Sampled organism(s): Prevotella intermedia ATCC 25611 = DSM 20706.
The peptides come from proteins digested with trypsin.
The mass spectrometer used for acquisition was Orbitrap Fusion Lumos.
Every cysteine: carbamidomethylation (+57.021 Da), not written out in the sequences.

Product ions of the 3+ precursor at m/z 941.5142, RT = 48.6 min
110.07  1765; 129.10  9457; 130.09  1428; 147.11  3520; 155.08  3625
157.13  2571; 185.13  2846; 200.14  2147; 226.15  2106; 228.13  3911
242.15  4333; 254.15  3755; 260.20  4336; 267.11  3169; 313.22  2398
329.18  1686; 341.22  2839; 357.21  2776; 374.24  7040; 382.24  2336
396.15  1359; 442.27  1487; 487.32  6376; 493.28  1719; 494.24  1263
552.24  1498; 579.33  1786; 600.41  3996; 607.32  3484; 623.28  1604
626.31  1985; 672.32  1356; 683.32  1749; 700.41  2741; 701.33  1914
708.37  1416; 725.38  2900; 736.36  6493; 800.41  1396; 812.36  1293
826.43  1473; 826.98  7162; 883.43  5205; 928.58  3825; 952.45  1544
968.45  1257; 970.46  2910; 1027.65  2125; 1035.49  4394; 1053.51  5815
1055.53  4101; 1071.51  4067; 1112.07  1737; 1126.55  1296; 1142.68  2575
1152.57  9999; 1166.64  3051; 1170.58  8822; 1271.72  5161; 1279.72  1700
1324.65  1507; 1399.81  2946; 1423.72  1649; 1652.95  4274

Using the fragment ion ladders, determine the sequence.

The neutral mass calculated from the precursor m/z 941.5142 and charge 3+ is 2821.521 Da.

y ladder, read from the C-terminal end, beginning with water plus a proton (19.018):
y1 147.11: +128.09 = K
y2 260.20: +113.09 = L/I
y3 374.24: +114.04 = N
y4 487.32: +113.08 = L/I
y5 600.41: +113.09 = L/I
y 928.58: +328.17 = unidentified residues
y 1027.65: +99.07 = V
y 1142.68: +115.03 = D
y 1271.72: +129.04 = E
y 1399.81: +128.09 = K
y 1652.95: +253.14 = possibly P + R
Between the last y ion and the whole peptide (MH+): 1169.58 = unidentified residues

Here is the b series, read from the N-terminus and starting from a proton (1.007):
b2 185.13: +184.12 = possibly A + L/I
b3 242.15: +57.02 = G
b4 341.22: +99.07 = V
b6 607.32: +266.10 = possibly E + H
b7 736.36: +129.04 = E
b8 883.43: +147.07 = F
b9 970.46: +87.03 = S
b10 1071.51: +101.05 = T
b11 1170.58: +99.07 = V
b13 1324.65: +154.07 = possibly G + P
b14 1423.72: +99.07 = V

Combined: [184.12 Da]GV[266.10 Da]EFSTV[154.07 Da]VKEDV[328.17 Da]LLNLK. These steps give only the mass of each gap. I and L are not distinguished.

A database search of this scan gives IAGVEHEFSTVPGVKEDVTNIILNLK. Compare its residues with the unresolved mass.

184.12 Da is IA, whose residues add up to 184.121.
266.10 Da is EH, whose residues add up to 266.102.
154.07 Da is PG, whose residues add up to 154.074.
328.17 Da is TNI, whose residues add up to 328.175.
The peptide's calculated mass is 2821.523 Da.

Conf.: 0.99
Fragment assignments:
immonium H: 110.07
y1-H2O: 129.10
y1-NH3: 130.09
y1: 147.11
int PG: 155.08
a2: 157.13
b2: 185.13
int NI-CO: 200.14
int NI: 228.13
b3: 242.15
int VPG: 254.15
y2: 260.20
int EH: 267.11
a4: 313.22
int TNI: 329.18
b4: 341.22
y3-NH3: 357.21
y3: 374.24
int PGVK: 382.24
int EHE: 396.15
int TNII: 442.27
y4: 487.32
a6: 579.33
y5: 600.41
b6: 607.32
int PGVKED: 626.31
y12(2+): 700.41
a7: 708.37
b7: 736.36
y15(2+): 826.98
b8: 883.43
y8: 928.58
b9-H2O: 952.45
b9: 970.46
y9: 1027.65
b10-H2O: 1053.51
b20(2+): 1055.53
b10: 1071.51
b21(2+): 1112.07
y10: 1142.68
b11-H2O: 1152.57
b11: 1170.58
y11: 1271.72
b13: 1324.65
y12: 1399.81
b14: 1423.72
y15: 1652.95